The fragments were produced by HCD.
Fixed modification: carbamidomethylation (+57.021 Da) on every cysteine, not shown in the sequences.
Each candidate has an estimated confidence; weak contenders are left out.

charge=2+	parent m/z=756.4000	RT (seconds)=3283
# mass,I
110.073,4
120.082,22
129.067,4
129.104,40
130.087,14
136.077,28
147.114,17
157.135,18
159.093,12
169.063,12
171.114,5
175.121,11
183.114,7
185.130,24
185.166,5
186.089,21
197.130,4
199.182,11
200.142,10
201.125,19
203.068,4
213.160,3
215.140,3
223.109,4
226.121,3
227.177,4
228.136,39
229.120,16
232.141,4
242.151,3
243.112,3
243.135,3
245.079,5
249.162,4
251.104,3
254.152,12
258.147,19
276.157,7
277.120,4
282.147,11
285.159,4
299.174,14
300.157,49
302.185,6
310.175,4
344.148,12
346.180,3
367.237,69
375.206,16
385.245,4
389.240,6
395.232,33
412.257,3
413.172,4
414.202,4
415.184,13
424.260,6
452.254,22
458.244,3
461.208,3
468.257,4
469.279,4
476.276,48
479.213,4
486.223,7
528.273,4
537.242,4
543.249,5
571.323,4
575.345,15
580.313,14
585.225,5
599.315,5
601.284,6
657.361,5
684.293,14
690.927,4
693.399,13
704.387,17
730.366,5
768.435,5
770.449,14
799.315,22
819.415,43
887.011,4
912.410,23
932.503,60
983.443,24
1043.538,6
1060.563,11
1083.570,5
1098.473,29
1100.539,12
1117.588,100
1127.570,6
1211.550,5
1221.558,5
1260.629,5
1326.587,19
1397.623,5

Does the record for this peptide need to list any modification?
Yes, modified as follows: cyclisation to pyroglutamate on the N-terminus.

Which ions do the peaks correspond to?
147.114: y1
276.157: y2
389.240: y3
476.276: y4
575.345: y5
704.387: y6
819.415: y7
932.503: y8
1060.563: y9
1117.588: y10
169.063: b2
282.147: b3
395.232: b4
452.254: b5
580.313: b6
693.399: b7
129.104: y1-H2O
130.087: y1-NH3
258.147: y2-H2O
458.244: y8-NH3^2
1043.538: y9-NH3
254.152: a3
367.237: a4
424.260: a5
299.174: int. IGQ
344.148: int. DEV
412.257: int. LIGQ
414.202: int. GQLD
486.223: int. QLDE

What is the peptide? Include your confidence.
[Gln->pyro-Glu]-QGLIGQLDEVSLEK (90%)